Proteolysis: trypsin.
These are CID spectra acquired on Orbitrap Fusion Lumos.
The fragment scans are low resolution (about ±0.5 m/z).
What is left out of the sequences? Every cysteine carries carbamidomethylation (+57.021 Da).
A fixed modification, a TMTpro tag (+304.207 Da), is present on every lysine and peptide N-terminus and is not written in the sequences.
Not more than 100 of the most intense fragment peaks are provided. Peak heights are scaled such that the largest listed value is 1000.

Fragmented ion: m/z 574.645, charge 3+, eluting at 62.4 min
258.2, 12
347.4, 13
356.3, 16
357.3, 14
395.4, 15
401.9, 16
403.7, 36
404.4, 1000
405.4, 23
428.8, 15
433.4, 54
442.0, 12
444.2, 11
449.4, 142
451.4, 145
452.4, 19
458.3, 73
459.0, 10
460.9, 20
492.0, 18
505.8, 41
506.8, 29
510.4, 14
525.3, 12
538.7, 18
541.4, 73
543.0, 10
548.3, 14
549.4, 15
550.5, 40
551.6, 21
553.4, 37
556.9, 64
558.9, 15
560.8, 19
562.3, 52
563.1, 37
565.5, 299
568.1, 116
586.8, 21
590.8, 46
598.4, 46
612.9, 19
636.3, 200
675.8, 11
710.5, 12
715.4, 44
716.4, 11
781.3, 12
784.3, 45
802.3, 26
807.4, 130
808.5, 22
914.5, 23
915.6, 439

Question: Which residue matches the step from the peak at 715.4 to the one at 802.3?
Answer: A gap of 86.9 fits serine (S), residue mass 87.0.

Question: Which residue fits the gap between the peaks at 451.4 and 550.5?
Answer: The difference is 99.1, which corresponds to valine (V), residue mass 99.1.

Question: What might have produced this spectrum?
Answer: YSCSLPCVK
Estimated confidence: very strong

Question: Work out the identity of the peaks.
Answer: y4++ = 404.4; b5 = 915.6; b8++ = 636.3; y1 = 451.4; b5-H2O++ = 449.4; y4 = 807.4; b5++ = 458.3; y1-H2O = 433.4; b3 = 715.4; y2 = 550.5; b4 = 802.3; y4 13C = 808.5; b7++ = 586.8; y5++ = 460.9; y1 13C = 452.4; b3 13C = 716.4

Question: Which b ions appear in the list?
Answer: b3, b4, b5, b7 and b8.

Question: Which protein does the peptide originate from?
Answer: Box C/D snoRNA protein 1 (ZNHIT6, Q9NWK9), residues 238 to 246.